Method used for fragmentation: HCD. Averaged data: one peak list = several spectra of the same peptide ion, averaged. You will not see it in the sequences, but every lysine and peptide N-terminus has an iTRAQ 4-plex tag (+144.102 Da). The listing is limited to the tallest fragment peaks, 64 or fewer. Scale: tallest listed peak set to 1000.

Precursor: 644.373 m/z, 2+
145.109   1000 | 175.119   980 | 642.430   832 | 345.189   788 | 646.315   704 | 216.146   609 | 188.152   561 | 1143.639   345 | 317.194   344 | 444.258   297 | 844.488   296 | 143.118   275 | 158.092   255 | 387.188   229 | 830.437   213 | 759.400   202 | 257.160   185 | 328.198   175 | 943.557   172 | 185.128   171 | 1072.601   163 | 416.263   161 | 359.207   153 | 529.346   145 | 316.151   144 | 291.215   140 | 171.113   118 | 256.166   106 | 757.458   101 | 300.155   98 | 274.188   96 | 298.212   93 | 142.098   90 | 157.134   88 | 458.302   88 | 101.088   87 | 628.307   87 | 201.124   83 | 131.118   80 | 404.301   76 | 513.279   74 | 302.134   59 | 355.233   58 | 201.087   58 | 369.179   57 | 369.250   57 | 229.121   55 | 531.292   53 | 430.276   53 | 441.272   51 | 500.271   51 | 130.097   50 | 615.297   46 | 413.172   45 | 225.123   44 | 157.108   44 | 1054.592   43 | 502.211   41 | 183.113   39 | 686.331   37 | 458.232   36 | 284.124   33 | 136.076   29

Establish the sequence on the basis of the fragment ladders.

The neutral mass is 1286.731 Da for the 2+ precursor at m/z 644.373.

Take water plus a proton (19.018) as the start and read the y series from the C-terminus:
y1 175.119: +156.101 = R
y2 274.188: +99.069 = V
y(n) 529.346: +255.158 = possibly R + V
y(n) 642.430: +113.084 = L/I
y(n) 757.458: +115.028 = D
y(n) 844.488: +87.030 = S
y(n) 1072.601: +228.113 = possibly D + L/I, or E + V, or M + P
The whole peptide (MH+) lies 215.14 above the last y ion, matching A with the terminal +144.10

From the N-terminus, the b series, with one proton (1.007) as its origin:
b1 216.146: +215.139 = A with the terminal +144.10
b2 345.189: +129.043 = E
b3 444.258: +99.069 = V
b4 531.292: +87.034 = S
b5 646.315: +115.023 = D
b6 759.400: +113.085 = L/I
b7 830.437: +71.037 = A

From b 830.437, y 274.188 and the neutral mass: 184.12 = possibly A + L/I

The steps fix AEVSDLA<184.12>VR, where a mass stands for residues that they leave open. Any L could be I.

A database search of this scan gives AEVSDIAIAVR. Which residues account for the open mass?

- IA: calculated 184.121, observed 184.12
Its calculated mass is 1286.732 Da, and the precursor gives 1286.731.

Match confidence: 99%
Annotated peaks: AV-CO internal = 143.118, cleaved tag = 145.109, y1-H2O = 157.108, IA-CO internal = 157.134, y1-NH3 = 158.092, AV internal = 171.113, y1 = 175.119, IA internal = 185.128, a1 = 188.152, EV-CO internal = 201.124, b1 = 216.146, EV internal = 229.121, AIA internal = 256.166, y2-NH3 = 257.160, y2 = 274.188, VSD-H2O internal = 284.124, IAI internal = 298.212, DIA internal = 300.155, VSD internal = 302.134, EVS internal = 316.151, a2 = 317.194, y3-NH3 = 328.198, b2 = 345.189, AIAV internal = 355.233, IAIA internal = 369.250, SDIA internal = 387.188, a3 = 416.263, b3 = 444.258, b4-H2O = 513.279, y5 = 529.346, b4 = 531.292, b5-H2O = 628.307, y6 = 642.430, b5 = 646.315, y7 = 757.458, b6 = 759.400, b7 = 830.437, y8 = 844.488, y10-H2O = 1054.592, y10 = 1072.601